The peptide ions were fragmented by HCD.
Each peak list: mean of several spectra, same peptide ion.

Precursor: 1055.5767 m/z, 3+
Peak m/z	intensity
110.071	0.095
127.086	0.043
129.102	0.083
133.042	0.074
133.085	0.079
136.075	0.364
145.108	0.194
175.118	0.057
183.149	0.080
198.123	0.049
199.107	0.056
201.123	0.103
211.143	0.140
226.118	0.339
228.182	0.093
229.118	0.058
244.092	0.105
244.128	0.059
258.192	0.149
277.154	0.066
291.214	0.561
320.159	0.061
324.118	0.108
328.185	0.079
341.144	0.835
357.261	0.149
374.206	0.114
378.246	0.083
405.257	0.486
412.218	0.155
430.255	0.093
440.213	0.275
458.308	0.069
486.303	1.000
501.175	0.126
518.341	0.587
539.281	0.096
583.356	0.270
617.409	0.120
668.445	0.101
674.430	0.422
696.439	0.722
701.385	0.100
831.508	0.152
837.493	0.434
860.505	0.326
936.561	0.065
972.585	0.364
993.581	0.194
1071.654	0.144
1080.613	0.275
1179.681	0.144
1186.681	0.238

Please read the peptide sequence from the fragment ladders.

Neutral precursor mass: 3163.708 Da, from m/z 1055.5767 at charge 3+.

y ladder from the C-terminus, baseline water + proton = 19.018:
y1 291.214: +272.196 = K(+144.10)
y2 405.257: +114.043 = N
y3 518.341: +113.084 = L/I
y4 617.409: +99.068 = V
y5 674.430: +57.021 = G
y6 837.493: +163.063 = Y
y7 936.561: +99.068 = V
y8 993.581: +57.020 = G
y9 1080.613: +87.032 = S
y10 1179.681: +99.068 = V
The whole peptide (MH+) lies 1985.03 above the last y ion, matching a gap (residues unknown)

b series, reading in from the N-terminus, initial value a proton (1.007):
b1 258.192: +257.185 = L/I with the terminal +144.10
b2 357.261: +99.069 = V
b3 486.303: +129.042 = E
b4 583.356: +97.053 = P
b5 696.439: +113.083 = L/I
b7 972.585: +276.146 = a gap, perhaps L/I + Y
b8 1071.654: +99.069 = V
b9 1186.681: +115.027 = D

Given the precursor mass, the b ion at 1186.681 and the y ion at 1179.681 break bonds that are 799.36 apart: a gap (residues unknown)

Sequence with mass gaps: [iTRAQ4plex]-LVEPL[276.146]VD[799.36]VSGVYGVLNK[iTRAQ4plex]. L = Leu or Ile.

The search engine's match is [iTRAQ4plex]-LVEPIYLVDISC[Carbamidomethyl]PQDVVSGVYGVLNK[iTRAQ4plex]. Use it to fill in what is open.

- YL: calculated 276.147, observed 276.146
- ISC[Carbamidomethyl]PQDV: calculated 799.353, observed 799.36
The peptide's calculated mass is 3163.708 Da.

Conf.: 99%
Annotation:
- 133.042: immonium C(cam)
- 136.075: immonium Y
- 145.108: tag ion
- 183.149: internal-PI-28
- 198.123: internal-PQ-28
- 201.123: internal-IS
- 211.143: internal-PI
- 226.118: internal-PQ
- 229.118: internal-VE
- 244.092: internal-QD
- 244.128: internal-VSG
- 258.192: b1
- 277.154: internal-IY
- 291.214: y1
- 320.159: internal-GVY
- 328.185: internal-LVD
- 341.144: internal-PQD
- 357.261: b2
- 374.206: internal-PIY
- 405.257: y2
- 440.213: internal-PQDV
- 458.308: a3
- 486.303: b3
- 501.175: internal-C[Carbamidomethyl]PQD
- 518.341: y3
- 539.281: internal-PQDVV
- 583.356: b4
- 617.409: y4
- 668.445: a5
- 674.430: y5
- 696.439: b5
- 701.385: internal-PIYLVD
- 837.493: y6
- 936.561: y7
- 972.585: b7
- 993.581: y8
- 1071.654: b8
- 1080.613: y9
- 1179.681: y10
- 1186.681: b9